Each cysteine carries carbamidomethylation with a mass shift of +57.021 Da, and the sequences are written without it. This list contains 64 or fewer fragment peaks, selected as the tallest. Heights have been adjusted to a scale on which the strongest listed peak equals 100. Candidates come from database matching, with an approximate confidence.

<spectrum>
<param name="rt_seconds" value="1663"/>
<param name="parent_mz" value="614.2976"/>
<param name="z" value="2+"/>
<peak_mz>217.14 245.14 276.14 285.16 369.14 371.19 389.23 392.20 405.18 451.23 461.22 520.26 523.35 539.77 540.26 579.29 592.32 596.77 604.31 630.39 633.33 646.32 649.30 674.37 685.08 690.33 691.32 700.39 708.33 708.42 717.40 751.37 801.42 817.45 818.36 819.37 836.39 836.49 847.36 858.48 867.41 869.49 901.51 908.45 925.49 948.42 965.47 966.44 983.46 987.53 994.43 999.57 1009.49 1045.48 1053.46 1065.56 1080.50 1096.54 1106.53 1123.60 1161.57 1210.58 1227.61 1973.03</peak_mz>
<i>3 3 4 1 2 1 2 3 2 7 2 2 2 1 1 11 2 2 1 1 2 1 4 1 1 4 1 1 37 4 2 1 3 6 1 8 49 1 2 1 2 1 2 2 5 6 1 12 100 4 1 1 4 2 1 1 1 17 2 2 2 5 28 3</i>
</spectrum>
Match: MLFQEQFER, 0.99
PTMs: none | Calculated mass: 1226.5754 Da | Mass error: +4.3 ppm | Matched intensity: 68% | Bond coverage: 6 of 8 | Observed mass: 1226.581 Da | Residues whose order the peaks leave open: F7-R9
Fragment ions:
217.14  a2
276.14  internal-FQ
392.20  b3
405.18  internal-FQE
451.23  y3
520.26  b4
539.77  y8-H2O 2+
540.26  y8-NH3 2+
579.29  y4
649.30  b5
690.33  y5-H2O
691.32  y5-NH3
708.33  y5
819.37  y6-NH3
836.39  y6
966.44  y7-NH3
983.46  y7
1096.54  y8

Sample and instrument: This sample is of Phytophthora nicotianae origin. The protease used was trypsin. Source instrument: timsTOF Pro.